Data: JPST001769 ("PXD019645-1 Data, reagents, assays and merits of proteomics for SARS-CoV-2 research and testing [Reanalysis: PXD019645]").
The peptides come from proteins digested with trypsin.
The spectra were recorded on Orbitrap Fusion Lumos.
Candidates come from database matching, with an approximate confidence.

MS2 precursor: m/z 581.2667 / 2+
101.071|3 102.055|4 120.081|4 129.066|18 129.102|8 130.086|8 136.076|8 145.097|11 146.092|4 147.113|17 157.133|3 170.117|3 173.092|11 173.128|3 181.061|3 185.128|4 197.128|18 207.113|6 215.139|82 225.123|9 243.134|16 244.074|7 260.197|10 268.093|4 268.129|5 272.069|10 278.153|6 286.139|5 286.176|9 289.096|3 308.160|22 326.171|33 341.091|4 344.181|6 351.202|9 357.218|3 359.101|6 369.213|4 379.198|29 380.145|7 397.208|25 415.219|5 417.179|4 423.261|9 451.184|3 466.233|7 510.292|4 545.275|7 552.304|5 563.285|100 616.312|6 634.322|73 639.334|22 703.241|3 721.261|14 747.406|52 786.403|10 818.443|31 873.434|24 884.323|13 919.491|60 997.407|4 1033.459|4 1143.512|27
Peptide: QC(cam)SFSEYLK
Reliability: high
Modified residues: carbamidomethylation on C2
Calculated monoisotopic mass: 1160.5172 Da
Mass error: +1.4 ppm
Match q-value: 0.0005
Precursor neutral mass: 1160.519 Da
Order taken from the database: none
Interpreted peaks:
873.434 → y7
639.334 → y5
147.113 → y1
721.261 → b6-H2O
884.323 → b7-H2O
786.403 → y6
260.197 → y2
272.069 → b2-NH3
423.261 → y3
136.076 → imm. Y
129.102 → y1-H2O
130.086 → y1-NH3
359.101 → b3-NH3
552.304 → y4
120.081 → imm. F
1033.459 → y8
997.407 → b8-H2O
102.055 → imm. E
289.096 → b2
101.071 → a1